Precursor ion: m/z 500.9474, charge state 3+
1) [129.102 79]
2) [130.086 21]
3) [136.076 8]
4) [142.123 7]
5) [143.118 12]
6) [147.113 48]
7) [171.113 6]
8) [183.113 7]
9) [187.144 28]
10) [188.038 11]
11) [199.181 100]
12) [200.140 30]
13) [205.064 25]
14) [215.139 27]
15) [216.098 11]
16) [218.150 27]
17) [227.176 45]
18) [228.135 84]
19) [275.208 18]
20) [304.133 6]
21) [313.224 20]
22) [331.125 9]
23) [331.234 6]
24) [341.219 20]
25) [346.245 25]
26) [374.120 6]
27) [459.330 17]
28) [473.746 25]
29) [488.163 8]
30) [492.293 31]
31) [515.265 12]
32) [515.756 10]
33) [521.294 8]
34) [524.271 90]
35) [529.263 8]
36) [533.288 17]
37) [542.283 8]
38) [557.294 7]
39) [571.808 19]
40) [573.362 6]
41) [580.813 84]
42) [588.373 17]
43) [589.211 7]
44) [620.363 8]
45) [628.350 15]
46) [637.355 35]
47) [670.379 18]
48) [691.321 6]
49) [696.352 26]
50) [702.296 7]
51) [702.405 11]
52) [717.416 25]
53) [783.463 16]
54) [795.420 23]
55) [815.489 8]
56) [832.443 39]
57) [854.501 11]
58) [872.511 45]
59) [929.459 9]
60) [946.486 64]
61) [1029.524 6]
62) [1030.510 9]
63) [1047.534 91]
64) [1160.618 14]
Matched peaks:
147.113 y1 +K
275.208 y2 +K
346.245 y3 +A
459.330 y4 +I
588.373 y5 +E
717.416 y6 +E
832.443 y7 +D
946.486 y8 +N
473.746 y8^2
1047.534 y9 +T
524.271 y9^2
1160.618 y10 +L
580.813 y10^2
637.355 y11^2 +I
228.135 b3 +GGI
341.219 b4 +I
129.102 y1-H2O
130.086 y1-NH3
929.459 y8-NH3
1029.524 y9-H2O
1030.510 y9-NH3
515.265 y9-H2O^2
515.756 y9-NH3^2
571.808 y10-H2O^2
628.350 y11-H2O^2
200.140 a3
313.224 a4
143.118 internal-GI-CO
171.113 internal-GI
187.144 internal-LT-CO
199.181 internal-II-CO
215.139 internal-LT
216.098 internal-TN
227.176 internal-II
331.125 internal-TND
374.120 internal-DEE
488.163 internal-NDEE
Top candidate: GGIILTNDEEIAKK (70%) or GGIILTNDEELAKK (30%)
The I/L forms fit the peaks equally well.

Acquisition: Species listed for the study: Sulfurospirillum multivorans and Sulfurospirillum cavolei NBRC 109482. Conditions of this sample: material: cells; extract: crude extract, short SDS gel cleanup. Protease used: trypsin. Acquired on Orbitrap Fusion with HCD.